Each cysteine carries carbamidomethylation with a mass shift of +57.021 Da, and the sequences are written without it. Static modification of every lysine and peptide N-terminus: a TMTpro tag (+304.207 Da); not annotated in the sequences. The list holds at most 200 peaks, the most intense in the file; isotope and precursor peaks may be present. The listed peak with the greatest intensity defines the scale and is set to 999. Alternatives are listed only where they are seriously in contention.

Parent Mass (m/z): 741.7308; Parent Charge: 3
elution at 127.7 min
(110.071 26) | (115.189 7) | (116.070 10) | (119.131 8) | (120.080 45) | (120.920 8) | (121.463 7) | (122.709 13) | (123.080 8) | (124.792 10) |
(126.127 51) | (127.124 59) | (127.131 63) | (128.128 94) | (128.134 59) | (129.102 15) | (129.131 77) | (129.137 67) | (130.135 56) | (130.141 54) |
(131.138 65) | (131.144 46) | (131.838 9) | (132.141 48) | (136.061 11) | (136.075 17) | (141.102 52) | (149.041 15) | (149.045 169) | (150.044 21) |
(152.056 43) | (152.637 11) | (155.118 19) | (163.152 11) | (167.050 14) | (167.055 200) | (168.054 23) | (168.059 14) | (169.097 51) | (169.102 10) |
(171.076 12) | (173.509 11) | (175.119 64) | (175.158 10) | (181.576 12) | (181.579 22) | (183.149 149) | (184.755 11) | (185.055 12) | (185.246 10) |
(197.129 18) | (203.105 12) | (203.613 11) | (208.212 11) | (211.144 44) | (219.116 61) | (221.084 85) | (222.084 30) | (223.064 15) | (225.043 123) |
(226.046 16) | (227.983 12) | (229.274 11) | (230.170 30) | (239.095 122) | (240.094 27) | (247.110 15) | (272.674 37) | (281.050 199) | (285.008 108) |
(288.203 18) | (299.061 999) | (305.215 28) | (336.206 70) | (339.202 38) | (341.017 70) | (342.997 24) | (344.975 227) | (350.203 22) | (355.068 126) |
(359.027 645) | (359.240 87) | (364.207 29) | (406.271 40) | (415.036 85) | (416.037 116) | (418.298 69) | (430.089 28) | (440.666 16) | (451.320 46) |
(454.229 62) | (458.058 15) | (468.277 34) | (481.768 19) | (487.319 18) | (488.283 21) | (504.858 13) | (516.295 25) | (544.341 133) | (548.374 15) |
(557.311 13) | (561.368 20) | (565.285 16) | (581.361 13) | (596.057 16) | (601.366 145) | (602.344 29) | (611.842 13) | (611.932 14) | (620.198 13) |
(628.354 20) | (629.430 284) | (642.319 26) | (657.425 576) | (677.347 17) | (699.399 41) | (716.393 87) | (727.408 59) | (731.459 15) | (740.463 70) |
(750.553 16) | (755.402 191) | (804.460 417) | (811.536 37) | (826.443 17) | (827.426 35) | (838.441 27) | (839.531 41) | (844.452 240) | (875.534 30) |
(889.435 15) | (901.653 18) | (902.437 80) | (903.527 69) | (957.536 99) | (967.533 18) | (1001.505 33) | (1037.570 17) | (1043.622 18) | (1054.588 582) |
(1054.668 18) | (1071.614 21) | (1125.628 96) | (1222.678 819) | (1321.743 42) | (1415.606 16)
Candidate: LS[+79.9663]GIM[+15.9949]VPAPIQDLEALR 99%
Mods: phosphorylation on S2 and oxidation on M5 | Chemical formula: C89[13C]7H165N22[15N]2O31PS | Error: -0.0 ppm | Matched intensity: 51% | Bond coverage: 15 of 16 | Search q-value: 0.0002 | Organism: Mus musculus | Measured neutral mass: 2222.171 Da
Labelled peaks: 126.127: reporter; 127.124: reporter; 127.131: reporter; 128.128: reporter; 128.134: reporter; 129.131: reporter; 129.137: reporter; 130.135: reporter; 130.141: reporter; 131.138: reporter; 131.144: reporter; 132.141: reporter; 141.102: PA-CO internal; 169.097: PA internal; 175.119: y1; 183.149: PI-CO internal; 197.129: VP internal; 211.144: PI internal; 219.116: M[+15.9949]V-CO internal; 247.110: M[+15.9949]V internal; 288.203: y2; 305.215: cleaved tag; 339.202: PIQ internal; 359.240: y3; 418.298: b1; 454.229: PIQD internal; 487.319: b2-H3PO4; 488.283: y4; 544.341: b3-H3PO4; 601.366: y5; 611.842: y11 2+; 642.319: b3; 657.425: b4-H3PO4; 716.393: y6; 727.408: a4; 755.402: b4; 804.460: b5-H3PO4; 826.443: y7-H2O; 827.426: y7-NH3; 838.441: b5-CH4SO; 844.452: y7; 902.437: b5; 903.527: b6-H3PO4; 957.536: y8; 1001.505: b6; 1037.570: y9-NH3; 1054.588: y9; 1071.614: b8-H3PO4; 1125.628: y10; 1222.678: y11; 1321.743: y12

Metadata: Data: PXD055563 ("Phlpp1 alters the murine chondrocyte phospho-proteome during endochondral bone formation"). Source organism: Mus musculus. The sample: material: chondrocytes; extract: phosphopeptide enriched (Fe-NTA); fraction: 04. Proteolytic enzyme: trypsin. What were the spectra measured on? Orbitrap Fusion Lumos.